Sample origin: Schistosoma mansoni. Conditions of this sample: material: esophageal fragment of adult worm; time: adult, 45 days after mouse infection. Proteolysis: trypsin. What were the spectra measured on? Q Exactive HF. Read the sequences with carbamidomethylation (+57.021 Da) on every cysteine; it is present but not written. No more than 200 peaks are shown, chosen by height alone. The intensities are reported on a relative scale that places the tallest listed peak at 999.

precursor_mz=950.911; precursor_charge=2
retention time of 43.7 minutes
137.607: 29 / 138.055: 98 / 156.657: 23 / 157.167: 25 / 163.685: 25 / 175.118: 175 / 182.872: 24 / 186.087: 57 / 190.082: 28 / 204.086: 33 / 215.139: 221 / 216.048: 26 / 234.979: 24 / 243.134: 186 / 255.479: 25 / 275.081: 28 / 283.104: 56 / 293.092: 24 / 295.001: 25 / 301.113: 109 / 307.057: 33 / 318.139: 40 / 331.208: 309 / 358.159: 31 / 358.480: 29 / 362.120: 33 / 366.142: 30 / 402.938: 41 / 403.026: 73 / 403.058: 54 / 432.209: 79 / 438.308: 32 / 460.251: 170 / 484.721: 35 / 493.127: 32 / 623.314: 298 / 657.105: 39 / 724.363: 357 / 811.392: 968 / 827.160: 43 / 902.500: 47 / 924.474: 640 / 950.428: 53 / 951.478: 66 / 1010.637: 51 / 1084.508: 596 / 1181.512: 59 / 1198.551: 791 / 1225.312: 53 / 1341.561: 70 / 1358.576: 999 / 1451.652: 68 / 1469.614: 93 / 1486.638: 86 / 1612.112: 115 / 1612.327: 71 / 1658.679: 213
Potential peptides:
- LEDGQCNCLSTYEGVR [very high]
Monoisotopic mass: 1899.8091 Da | Share of listed intensity explained: 80% | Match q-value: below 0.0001 | Protein: Laminin subunit alpha-1 (A0A5K4FDV5) | Precursor neutral mass: 1899.807 Da
Annotation: y1 (175.118) | internal-GQ (186.087) | a2 (215.139) | b2 (243.134) | internal-CN (275.081) | internal-DGQ (301.113) | y3 (331.208) | b3 (358.159) | y4 (460.251) | y5 (623.314) | y6 (724.363) | y7 (811.392) | y8 (924.474) | y9 (1084.508) | y10-17 (1181.512) | y10 (1198.551) | y11-17 (1341.561) | y11 (1358.576) | y12-17 (1469.614) | y12 (1486.638) | y14 (1658.679)